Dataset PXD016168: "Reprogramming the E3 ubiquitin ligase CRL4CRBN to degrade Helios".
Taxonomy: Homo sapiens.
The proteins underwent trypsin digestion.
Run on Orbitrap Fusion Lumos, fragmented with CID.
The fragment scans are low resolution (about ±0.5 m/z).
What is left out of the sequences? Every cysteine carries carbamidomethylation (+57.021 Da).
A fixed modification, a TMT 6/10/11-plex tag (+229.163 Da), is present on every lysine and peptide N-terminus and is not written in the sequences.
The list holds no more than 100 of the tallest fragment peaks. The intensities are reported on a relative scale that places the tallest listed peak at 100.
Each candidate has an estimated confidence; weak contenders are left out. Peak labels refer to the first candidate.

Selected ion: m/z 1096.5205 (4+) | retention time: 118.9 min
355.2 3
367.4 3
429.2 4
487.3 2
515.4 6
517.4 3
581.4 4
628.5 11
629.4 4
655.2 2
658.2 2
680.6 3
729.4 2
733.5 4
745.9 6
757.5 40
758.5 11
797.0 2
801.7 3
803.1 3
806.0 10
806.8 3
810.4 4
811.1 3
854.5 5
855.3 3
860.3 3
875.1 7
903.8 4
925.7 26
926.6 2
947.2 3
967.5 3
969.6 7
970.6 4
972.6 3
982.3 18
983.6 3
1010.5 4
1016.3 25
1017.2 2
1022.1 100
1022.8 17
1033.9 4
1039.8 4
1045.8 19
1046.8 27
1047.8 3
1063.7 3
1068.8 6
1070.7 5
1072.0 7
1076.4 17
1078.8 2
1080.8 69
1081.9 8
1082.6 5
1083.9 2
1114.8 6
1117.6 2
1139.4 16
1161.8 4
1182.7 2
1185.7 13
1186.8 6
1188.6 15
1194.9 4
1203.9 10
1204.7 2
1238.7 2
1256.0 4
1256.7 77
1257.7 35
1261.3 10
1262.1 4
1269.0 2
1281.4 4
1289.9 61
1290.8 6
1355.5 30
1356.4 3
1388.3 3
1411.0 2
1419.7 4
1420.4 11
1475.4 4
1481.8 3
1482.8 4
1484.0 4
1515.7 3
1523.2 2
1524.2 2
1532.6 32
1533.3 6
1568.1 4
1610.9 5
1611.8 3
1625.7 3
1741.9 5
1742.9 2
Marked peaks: y2 +KK = 733.5; y6 = 1161.8; b3 +EGV = 515.4; b4 +I = 628.5; b5 +E = 757.5; b6 +P = 854.5; b7 +D = 969.6; b8 +T = 1070.7; b9 +D = 1185.7; b10 +A = 1256.7; b12 +PQ = 1481.8; b13 +E = 1610.9; b13++ = 806.0; b14 +M = 1741.9; b17++ +GDE = 1022.1; b10-H2O = 1238.7; a3 = 487.3; b4 iso1 = 629.4; b5 iso1 = 758.5; b6 iso1 = 855.3; b7 iso1 = 970.6; b9 iso1 = 1186.8; b10 iso1 = 1257.7; b12 iso1 = 1482.8; b14 iso1 = 1742.9
Rank 1: EGVIEPDTDAPQEMGDENAEITEEM(+15.99)MDQANDKK
Assignment confidence: 55%
Alternatives: EGVIEPDTDAPQEMGDENAEITEEMM(+15.99)DQANDKK (confidence 40%)
Positional isomers that this scan does not fully resolve.
Protein match: Hsc70-interacting protein (ST13, P50502)